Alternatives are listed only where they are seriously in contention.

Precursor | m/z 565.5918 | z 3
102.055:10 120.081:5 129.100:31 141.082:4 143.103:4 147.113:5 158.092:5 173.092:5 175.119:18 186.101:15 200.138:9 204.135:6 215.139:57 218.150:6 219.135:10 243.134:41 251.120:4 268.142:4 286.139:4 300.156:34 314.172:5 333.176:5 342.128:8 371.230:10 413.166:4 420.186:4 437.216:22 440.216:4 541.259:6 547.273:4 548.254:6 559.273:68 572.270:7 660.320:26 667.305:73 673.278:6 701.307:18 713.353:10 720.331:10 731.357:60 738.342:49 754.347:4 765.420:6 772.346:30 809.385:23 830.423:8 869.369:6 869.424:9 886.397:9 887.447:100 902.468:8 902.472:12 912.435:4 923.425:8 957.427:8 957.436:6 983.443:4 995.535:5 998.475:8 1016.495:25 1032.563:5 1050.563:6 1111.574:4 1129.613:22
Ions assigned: 175.119 is y1 +R | 437.216 is y3 +FD | 667.305 is y5 +TE | 738.342 is y6 +A | 809.385 is y7 +A | 923.425 is y8 +N | 572.270 is b6 | 701.307 is b7 +E | 772.346 is b8 +A | 886.397 is b9 +N | 957.427 is b10 +A | 158.092 is y1-17 | 420.186 is y3-17 | 548.254 is y4-18 | 720.331 is y6-18 | 440.216 is b5-17 | 754.347 is b8-18 | 869.369 is b9-17 | 102.055 is E immonium | 120.081 is F immonium
Call: VGKGDDEANAATEFDR (confidence 99%)
Error: -0.5 ppm
Share of listed intensity explained: 32%
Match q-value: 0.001
Observed mass: 1693.754 Da
Order not shown by the fragments: V1-D6, T12-E13, F14-D15

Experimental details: The protease used was trypsin.